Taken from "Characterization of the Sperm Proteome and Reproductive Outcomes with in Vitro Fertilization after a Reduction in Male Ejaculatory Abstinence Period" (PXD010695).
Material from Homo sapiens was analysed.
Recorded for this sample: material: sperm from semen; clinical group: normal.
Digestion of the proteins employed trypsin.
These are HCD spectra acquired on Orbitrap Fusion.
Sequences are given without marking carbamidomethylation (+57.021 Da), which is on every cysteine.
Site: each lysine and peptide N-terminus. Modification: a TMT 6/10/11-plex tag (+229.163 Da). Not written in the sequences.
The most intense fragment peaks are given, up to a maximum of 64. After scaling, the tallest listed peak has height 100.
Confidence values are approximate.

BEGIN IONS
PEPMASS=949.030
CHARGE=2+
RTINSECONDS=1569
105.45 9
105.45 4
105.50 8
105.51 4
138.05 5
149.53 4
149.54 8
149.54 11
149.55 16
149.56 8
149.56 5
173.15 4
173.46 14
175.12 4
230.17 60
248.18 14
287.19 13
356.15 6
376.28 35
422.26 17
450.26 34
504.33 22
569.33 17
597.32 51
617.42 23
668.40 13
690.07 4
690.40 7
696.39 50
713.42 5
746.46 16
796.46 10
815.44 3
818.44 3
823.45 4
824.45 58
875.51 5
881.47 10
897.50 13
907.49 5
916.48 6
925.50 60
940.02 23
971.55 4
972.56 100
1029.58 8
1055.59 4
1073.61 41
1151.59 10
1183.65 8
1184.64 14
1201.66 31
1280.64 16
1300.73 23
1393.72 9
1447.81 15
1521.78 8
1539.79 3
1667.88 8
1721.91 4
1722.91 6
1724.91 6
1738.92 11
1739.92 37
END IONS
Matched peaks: y_1 376.28 | y_2 504.33 | y_3 617.42 | y_4 746.46 | y_5 875.51 | y_6 972.56 | y_7 1073.61 | y_8 1201.66 | y_9 1300.73 | y_10 1447.81 | b_1 287.19 | b_2 450.26 | b_3 597.32 | b_4 696.39 | b_5 824.45 | b_6 925.50 | b_8 1151.59 | b_9 1280.64 | b_10 1393.72 | b_11 1521.78 | y_7-18 1055.59 | y_8-18 1183.65 | y_8-17 1184.64 | b_6-18 907.49 | a_2 422.26 | a_3 569.33 | a_4 668.40 | a_5 796.46 | a_6 897.50 | p-18(2+) 940.02 | int(PEE) 356.15 | cleaved tag 230.17
Candidates, best first:
- GYFVQTPEELQK [99%]
PTMs: only the fixed ones; Elemental formula: C82[13C]8H139N17[15N]2O25; Matched intensity: 77%; Bonds covered: 11 of 11; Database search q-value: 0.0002; Protein's organism: Homo sapiens; Stretches of unproven order: none